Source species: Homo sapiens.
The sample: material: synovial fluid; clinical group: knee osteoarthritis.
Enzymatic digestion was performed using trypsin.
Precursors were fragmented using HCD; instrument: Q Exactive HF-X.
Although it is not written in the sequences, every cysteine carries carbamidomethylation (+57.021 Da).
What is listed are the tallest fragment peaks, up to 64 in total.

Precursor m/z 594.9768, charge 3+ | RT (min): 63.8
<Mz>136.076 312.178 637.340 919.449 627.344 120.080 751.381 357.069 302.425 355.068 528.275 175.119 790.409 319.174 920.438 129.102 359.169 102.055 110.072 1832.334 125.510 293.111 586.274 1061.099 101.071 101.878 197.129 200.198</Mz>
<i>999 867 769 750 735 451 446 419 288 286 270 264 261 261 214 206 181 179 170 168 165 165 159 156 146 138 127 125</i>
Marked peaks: 175.119 -> y1, 312.178 -> y2, 637.340 -> y5, 319.174 -> y5²⁺, 751.381 -> y6, 528.275 -> b4, 627.344 -> b5, 790.409 -> b6, 919.449 -> b7, 293.111 -> int(YE), 102.055 -> immonium E, 110.072 -> immonium H, 136.076 -> immonium Y
Peptide candidates:
1. REELVYELNPLDHR: 99%
Elemental formula: C78H123N23O25
Calculated mass: 1781.9060 Da
Precursor mass error: +1.4 ppm
Matched intensity: 66%
Bond coverage: 8 of 13
Observed mass: 1781.909 Da
Peptide ends: one end was not made by the enzyme